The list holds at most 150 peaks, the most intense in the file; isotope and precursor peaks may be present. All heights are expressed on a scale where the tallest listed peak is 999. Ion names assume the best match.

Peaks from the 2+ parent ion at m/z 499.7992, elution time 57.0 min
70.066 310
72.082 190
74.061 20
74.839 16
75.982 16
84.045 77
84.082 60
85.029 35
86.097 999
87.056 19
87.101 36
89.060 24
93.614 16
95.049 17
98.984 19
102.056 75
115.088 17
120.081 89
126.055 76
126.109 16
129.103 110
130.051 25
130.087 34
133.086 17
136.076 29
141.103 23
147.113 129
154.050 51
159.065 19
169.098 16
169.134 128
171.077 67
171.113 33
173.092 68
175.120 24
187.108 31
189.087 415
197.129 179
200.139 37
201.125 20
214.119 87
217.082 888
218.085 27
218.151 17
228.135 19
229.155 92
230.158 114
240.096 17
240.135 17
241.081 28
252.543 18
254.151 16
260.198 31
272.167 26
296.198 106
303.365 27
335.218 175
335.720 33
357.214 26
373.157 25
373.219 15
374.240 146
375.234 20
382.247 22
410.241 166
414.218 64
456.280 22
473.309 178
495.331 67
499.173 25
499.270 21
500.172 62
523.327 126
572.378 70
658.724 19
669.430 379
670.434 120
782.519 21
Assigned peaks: immonium L/I at 86.097, b2 at 217.082, a2 at 189.087, y6 at 669.430, immonium P at 70.066, immonium V at 72.082, int PV at 197.129, y4 at 473.309, y6(2+) at 335.218, int PVVN at 410.241, y3 at 374.240, y1 at 147.113, int PV-CO at 169.134, int PVVNL at 523.327, y6+i at 670.434, y1-H2O at 129.103, int PVV at 296.198, int VN at 214.119, immonium E-H2O at 84.045, immonium E at 102.056, y5 at 572.378, immonium K-NH3 at 84.082, int NL-CO at 200.139, immonium L/I+i at 87.101, y1-NH3 at 130.087, y6(2+)+i at 335.720, y2 at 260.198, b2+i at 218.085, y3-NH3 at 357.214, y8(2+) at 456.280, y7 at 782.519, immonium N at 87.056, int NL at 228.135
Candidates:
- SEIPVVNLK (very strong)
Modifications: none | Molecular formula: C45H79N11O14 | Calculated mass: 997.5808 Da | Mass error: +3.1 ppm | Share of listed intensity explained: 78% | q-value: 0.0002 | Species: Felis catus | Neutral mass: 997.584 Da

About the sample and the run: This sample is of Felis catus origin. Resource study building a PeptideAtlas of the domestic cat proteome from immortalized feline cell lines, several tissues and serum using DDA proteomics. Tissues come from a single healthy cat, acquired as technical replicate runs; the aim is identification coverage, not comparison between groups. Conditions of this sample: material: brain tissue; health: healthy. The digestion used trypsin. Fragmentation by HCD; spectra measured on Q Exactive HF.